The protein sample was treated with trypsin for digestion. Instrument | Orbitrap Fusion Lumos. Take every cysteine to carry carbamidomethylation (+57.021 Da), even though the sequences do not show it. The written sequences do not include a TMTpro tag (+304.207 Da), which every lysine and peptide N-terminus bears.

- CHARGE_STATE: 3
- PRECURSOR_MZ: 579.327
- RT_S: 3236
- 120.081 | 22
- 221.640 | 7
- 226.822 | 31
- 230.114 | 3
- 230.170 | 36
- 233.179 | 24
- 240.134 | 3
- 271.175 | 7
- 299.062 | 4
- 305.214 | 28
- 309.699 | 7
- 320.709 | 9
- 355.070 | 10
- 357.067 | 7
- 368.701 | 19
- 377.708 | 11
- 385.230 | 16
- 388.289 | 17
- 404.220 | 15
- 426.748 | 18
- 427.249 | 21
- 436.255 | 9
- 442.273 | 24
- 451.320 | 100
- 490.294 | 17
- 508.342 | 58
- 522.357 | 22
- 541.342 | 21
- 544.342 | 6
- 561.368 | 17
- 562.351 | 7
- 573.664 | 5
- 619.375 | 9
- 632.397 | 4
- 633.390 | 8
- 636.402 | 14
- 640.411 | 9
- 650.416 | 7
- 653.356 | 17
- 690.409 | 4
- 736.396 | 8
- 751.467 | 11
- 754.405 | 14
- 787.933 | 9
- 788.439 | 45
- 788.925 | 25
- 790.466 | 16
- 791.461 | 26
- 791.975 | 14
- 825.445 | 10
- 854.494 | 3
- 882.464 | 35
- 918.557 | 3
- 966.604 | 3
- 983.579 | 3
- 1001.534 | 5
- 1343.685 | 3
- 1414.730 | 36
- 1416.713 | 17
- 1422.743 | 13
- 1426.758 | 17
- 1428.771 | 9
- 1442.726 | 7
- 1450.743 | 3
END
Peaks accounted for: 120.081 Imm-F | 230.114 internal TAG | 305.214 tag ion | 451.320 y1 | 490.294 b2 | 508.342 y2 | 619.375 y3-NH3 | 636.402 y3 | 653.356 b3 | 690.409 y4-NH3 | 736.396 b4-H2O | 754.405 b4 | 825.445 b5 | 882.464 b6
Candidate sequences:
1) GQYTAGFAQGK (99%)
Modified residues: only the fixed ones; Elemental formula: C66[13C]14H124N16[15N]4O22; Cleavages seen: 8 of 10; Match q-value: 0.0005
Further peaks fit a co-eluting peptide: HVVETLTQAK (3+), giving 522.357 y2 | 541.342 b2 | 640.411 b3 | 650.416 y3 | 751.467 y4 | 983.579 b6